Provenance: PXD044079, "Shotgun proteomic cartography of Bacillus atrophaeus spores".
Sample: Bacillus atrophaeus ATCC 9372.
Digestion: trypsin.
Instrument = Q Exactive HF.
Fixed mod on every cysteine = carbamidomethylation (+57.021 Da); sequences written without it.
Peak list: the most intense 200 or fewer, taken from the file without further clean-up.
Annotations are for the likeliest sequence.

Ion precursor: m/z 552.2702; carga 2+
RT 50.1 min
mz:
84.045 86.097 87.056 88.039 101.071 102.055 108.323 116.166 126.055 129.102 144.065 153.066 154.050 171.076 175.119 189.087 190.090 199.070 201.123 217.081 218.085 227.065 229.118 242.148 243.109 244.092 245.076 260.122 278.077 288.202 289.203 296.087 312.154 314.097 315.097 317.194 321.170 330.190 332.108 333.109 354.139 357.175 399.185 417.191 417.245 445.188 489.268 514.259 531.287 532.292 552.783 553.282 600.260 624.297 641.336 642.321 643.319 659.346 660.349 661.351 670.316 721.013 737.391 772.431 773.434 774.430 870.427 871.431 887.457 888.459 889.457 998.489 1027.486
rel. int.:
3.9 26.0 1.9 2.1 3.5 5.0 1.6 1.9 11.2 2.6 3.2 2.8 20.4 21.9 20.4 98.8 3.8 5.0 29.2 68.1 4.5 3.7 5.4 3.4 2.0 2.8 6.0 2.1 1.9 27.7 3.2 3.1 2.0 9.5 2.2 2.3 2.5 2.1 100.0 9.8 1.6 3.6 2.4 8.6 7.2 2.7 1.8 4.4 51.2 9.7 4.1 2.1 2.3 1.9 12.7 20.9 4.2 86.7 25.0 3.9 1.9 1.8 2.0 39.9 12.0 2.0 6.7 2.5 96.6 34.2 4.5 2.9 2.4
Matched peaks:
ion	m/z
imm(E-H2O)	84.045
imm(L/I)	86.097
imm(N)	87.056
imm(D)	88.039
imm(Q)	101.071
imm(E)	102.055
y1	175.119
a2	189.087
a2 iso1	190.090
b2-H2O	199.070
int(DI-CO)	201.123
b2	217.081
b2 iso1	218.085
int(ED-H2O)	227.065
int(DI)	229.118
int(IQ)	242.148
int(QN)	243.109
int(NE)	244.092
int(ED)	245.076
y2	288.202
y2 iso1	289.203
b3-H2O	314.097
b3-H2O iso1	315.097
y5-H2O²⁺	321.170
b3	332.108
b3 iso1	333.109
int(DIQ)	357.175
y3	417.245
b4	445.188
y4-NH3	514.259
y4	531.287
y4 iso1	532.292
y5-H2O	641.336
y5-NH3	642.321
y5-NH3 iso1	643.319
y5	659.346
y5 iso1	660.349
y5 iso2	661.351
y6	772.431
y6 iso1	773.434
y7-NH3	870.427
y7-NH3 iso1	871.431
y7	887.457
y7 iso1	888.459
y7 iso2	889.457
y8-H2O	998.489
ID: SEDIQNELR
ID confidence: firm
Elemental formula: C44H74N14O19; Calculated mass: 1102.5255 Da; Mass error: +0.3 ppm; Backbone bonds with an ion: 7 of 8; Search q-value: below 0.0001; From protein: Spore membrane component (BATR1942_09340, A0ABM5LYI6); Position in protein: 139-147; Precursor neutral mass: 1102.526 Da; Order not shown by the fragments: S1-E2